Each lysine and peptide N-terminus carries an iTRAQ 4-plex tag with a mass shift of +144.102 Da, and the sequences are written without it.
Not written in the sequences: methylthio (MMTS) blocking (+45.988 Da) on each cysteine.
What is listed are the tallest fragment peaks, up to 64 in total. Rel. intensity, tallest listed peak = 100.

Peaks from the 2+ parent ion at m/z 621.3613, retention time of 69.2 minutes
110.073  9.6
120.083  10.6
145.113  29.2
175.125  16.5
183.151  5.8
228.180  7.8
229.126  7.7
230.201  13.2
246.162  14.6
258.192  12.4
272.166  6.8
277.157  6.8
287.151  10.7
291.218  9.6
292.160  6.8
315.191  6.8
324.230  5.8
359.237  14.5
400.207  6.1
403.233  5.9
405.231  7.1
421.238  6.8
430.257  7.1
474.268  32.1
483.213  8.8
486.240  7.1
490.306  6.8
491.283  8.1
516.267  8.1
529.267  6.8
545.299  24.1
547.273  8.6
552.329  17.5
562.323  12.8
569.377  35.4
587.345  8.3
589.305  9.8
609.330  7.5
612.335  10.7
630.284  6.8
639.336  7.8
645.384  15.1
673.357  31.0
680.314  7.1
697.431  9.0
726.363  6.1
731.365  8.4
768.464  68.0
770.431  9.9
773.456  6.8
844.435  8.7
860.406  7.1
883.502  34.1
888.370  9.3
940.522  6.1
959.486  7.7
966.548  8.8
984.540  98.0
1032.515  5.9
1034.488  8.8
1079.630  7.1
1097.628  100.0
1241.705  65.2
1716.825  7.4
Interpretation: ITDAQPLIAR [99%]
PTMs: only the fixed ones
Formula: C52[13C]3H96N15[15N]O16
Mass error: -14.5 ppm
Cleavages seen: 7 of 9
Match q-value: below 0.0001
Fragment assignments: 569.377: y5, 697.431: y6, 768.464: y7, 984.540: y9, 258.192: b1, 359.237: b2, 474.268: b3, 545.299: b4, 673.357: b5, 770.431: b6, 883.502: b7, 229.126: y2-NH3, 966.548: y9-H2O, 230.201: a1

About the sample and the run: The sample derives from Acidithiobacillus ferrooxidans ATCC 53993. Cells washed, sonicated; proteins precipitated, reduced (TCEP), alkylated (MMTS), trypsin-digested, iTRAQ 4-plex labelled (114 control, 115 adapted 100 mM CdSO4, 116 75 mM CdSO4 shock), pooled; nanoLC C18 250 min gradient, TripleTOF 5600 IDA. Sample conditions: strain: ATCC 53993; material: cells; itraq mix: control (114), adapted to 100 mM CdSO4 (115), 60 min shock in 75 mM CdSO4 (116). The protein sample was treated with trypsin for digestion. Instrument = TripleTOF 5600.